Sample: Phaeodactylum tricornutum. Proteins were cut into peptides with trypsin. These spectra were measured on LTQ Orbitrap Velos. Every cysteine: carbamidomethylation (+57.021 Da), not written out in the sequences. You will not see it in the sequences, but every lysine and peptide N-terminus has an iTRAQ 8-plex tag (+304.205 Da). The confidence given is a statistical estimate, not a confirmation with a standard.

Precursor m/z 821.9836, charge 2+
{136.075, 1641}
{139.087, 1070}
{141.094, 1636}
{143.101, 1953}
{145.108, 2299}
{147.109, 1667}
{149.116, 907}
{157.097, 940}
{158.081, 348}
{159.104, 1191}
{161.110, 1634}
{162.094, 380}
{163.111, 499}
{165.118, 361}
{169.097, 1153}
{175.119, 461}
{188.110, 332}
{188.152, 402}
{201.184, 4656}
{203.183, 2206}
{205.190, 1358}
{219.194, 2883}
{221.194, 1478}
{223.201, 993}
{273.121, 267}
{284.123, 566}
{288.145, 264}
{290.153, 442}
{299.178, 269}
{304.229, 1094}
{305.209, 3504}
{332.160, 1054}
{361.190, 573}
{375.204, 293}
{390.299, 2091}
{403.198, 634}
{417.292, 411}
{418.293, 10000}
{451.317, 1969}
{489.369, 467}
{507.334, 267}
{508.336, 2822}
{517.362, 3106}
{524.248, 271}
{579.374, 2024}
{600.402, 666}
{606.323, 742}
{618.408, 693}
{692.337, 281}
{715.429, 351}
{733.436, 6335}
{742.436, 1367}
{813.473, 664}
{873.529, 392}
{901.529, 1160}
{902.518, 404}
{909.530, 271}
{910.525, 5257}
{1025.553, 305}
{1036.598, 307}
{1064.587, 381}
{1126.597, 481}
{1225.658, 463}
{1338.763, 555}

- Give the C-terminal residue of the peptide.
  Residue: lysine (K).

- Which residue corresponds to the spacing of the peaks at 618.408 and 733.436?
  Gap of 115.028 observed, consistent with residue mass 115.027 for aspartate (D).

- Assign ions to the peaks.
  * 136.075 = Y immonium
* 169.097 = int PA
* 284.123 = int DPA
* 305.209 = cleaved tag
* 332.160 = int PAY
* 390.299 = a1
* 403.198 = int PAYA
* 418.293 = b1
* 451.317 = y1
* 489.369 = a2
* 508.336 = y2
* 517.362 = b2
* 579.374 = y3
* 600.402 = b3-H2O
* 618.408 = b3
* 715.429 = b4-H2O
* 733.436 = b4
* 742.436 = y4
* 813.473 = y5
* 873.529 = a6
* 901.529 = b6
* 910.525 = y6
* 1025.553 = y7
* 1036.598 = a7
* 1064.587 = b7
* 1126.597 = y8
* 1225.658 = y9

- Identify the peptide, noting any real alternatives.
  IVTDPAYAGK
Probability: 99%
Alternative assignments: none